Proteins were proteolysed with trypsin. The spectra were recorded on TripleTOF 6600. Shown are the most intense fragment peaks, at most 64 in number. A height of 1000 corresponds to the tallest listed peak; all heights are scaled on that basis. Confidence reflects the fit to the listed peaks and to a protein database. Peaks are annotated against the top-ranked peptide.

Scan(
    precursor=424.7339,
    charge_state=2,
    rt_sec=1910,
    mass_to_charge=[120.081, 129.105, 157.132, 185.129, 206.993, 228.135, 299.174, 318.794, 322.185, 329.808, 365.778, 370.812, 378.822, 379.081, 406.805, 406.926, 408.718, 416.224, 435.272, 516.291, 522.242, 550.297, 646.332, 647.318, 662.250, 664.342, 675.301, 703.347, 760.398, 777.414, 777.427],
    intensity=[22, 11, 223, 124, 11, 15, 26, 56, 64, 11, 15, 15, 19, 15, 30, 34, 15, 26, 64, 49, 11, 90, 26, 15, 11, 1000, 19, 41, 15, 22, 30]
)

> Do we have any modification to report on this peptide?
Nope.

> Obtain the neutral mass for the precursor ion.
Neutral mass = 2 × (m/z − 1.00728) = 847.453 Da.

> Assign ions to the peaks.
120.08  imm. F
157.13  a2
185.13  b2
228.14  int(LN)
299.17  b3
322.19  y2
416.22  precursor-NH3++
435.27  y3
550.30  y4
646.33  y5-H2O
647.32  y5-NH3
664.34  y5
760.40  y6-NH3
777.43  y6

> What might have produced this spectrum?
ALNDLFR
Assignment confidence: high

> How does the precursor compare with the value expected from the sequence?
Theory gives m/z 424.7349; the error is then -2.3 ppm.